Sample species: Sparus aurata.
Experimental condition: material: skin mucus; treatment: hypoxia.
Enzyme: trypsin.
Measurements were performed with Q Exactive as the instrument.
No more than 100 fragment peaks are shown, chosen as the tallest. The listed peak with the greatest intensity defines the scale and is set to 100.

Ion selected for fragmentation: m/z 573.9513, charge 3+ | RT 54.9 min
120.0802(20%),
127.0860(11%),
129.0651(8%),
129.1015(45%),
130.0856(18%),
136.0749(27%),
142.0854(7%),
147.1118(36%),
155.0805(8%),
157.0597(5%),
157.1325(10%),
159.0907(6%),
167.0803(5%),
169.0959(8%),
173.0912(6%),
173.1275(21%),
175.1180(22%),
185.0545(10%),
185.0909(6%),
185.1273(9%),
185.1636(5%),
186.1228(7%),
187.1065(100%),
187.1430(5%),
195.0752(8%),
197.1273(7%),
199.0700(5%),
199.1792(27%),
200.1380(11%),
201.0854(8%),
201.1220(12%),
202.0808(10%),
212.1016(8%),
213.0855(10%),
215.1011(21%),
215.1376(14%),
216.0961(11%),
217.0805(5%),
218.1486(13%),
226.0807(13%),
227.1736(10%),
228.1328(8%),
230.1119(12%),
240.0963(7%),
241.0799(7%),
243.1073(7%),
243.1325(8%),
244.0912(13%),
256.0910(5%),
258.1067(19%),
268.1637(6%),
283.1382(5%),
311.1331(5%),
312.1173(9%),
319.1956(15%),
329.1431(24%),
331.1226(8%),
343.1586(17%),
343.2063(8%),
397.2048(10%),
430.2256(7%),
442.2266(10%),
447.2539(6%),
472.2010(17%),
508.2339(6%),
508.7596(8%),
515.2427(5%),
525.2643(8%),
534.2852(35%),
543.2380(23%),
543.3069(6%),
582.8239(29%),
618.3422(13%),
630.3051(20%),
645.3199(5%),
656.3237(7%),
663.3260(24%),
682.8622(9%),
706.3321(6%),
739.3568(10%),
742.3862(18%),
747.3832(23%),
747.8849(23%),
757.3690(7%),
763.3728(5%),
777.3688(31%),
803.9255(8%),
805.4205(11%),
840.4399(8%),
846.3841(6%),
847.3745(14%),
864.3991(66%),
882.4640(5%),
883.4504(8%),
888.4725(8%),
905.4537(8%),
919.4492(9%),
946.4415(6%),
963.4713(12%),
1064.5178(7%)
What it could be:
- DVQEALTVSNESQTAK (99%)
Molecular formula: C70H118N20O30 | Calculated mass: 1718.8323 Da | Precursor error: -0.1 ppm | Matched intensity: 47% | Backbone bonds with an ion: 14 of 15 | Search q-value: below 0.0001 | Protein: F-actin-capping protein subunit alpha (capza1a, A0A671TFN8) | Location: 222-237
Fragment matches: 129.1015: y1-H2O; 130.0856: y1-NH3; 147.1118: y1; 187.1065: a2; 200.1380: y2-H2O; 201.1220: y2-NH3; 215.1011: b2; 218.1486: y2; 311.1331: internal QEA-H2O; 319.1956: y3; 329.1431: internal QEA; 331.1226: internal SNE; 343.1586: b3; 430.2256: y4-NH3; 442.2266: internal QEAL; 447.2539: y4; 472.2010: b4; 515.2427: a5; 534.2852: y5; 543.2380: b5; 645.3199: y6-H2O; 656.3237: b6; 663.3260: y6; 739.3568: b7-H2O; 757.3690: b7; 777.3688: y7; 846.3841: y8-H2O; 847.3745: y8-NH3; 864.3991: y8; 946.4415: y9-NH3; 963.4713: y9; 1064.5178: y10